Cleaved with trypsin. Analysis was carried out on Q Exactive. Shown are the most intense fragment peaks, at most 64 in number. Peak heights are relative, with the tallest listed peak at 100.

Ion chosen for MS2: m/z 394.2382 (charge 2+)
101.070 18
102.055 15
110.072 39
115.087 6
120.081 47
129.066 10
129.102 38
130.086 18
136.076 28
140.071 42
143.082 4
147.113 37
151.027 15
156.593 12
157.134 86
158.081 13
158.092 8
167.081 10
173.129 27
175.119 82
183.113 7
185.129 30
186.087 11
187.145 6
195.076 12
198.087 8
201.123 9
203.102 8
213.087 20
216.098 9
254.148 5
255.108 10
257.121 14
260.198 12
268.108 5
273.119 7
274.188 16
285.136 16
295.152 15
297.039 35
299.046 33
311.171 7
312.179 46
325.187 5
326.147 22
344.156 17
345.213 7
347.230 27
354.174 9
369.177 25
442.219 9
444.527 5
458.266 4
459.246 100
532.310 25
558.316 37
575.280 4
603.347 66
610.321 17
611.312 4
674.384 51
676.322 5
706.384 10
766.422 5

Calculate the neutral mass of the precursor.
It comes to 786.462 Da, via (m/z − 1.00728) × 2.

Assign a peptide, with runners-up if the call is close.
LAAGQSIK [0.99]

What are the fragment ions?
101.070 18 Imm-Q
102.055 15 ?
110.072 39 ?
115.087 6 ?
120.081 47 ?
129.066 10 ?
129.102 38 y1-H2O
130.086 18 y1-NH3
136.076 28 ?
140.071 42 ?
143.082 4 ?
147.113 37 y1
151.027 15 ?
156.593 12 ?
157.134 86 a2
158.081 13 ?
158.092 8 ?
167.081 10 ?
173.129 27 ?
175.119 82 ?
183.113 7 ?
185.129 30 b2
186.087 11 ?
187.145 6 ?
195.076 12 ?
198.087 8 ?
201.123 9 ?
203.102 8 ?
213.087 20 ?
216.098 9 ?
254.148 5 ?
255.108 10 internal GQS-H2O
257.121 14 ?
260.198 12 y2
268.108 5 ?
273.119 7 internal GQS
274.188 16 ?
285.136 16 ?
295.152 15 ?
297.039 35 ?
299.046 33 ?
311.171 7 ?
312.179 46 ?
325.187 5 ?
326.147 22 ?
344.156 17 internal AGQS
345.213 7 ?
347.230 27 y3
354.174 9 ?
369.177 25 ?
442.219 9 ?
444.527 5 ?
458.266 4 y4-NH3
459.246 100 ?
532.310 25 y5
558.316 37 ?
575.280 4 ?
603.347 66 y6
610.321 17 ?
611.312 4 ?
674.384 51 y7
676.322 5 ?
706.384 10 ?
766.422 5 ?

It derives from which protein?
Large ribosomal subunit protein uL23 (rplW, A0A0B7GX70, Treponema phagedenis), residues 82 to 89.

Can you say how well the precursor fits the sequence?
Expected m/z 394.2373; deviation +2.4 ppm.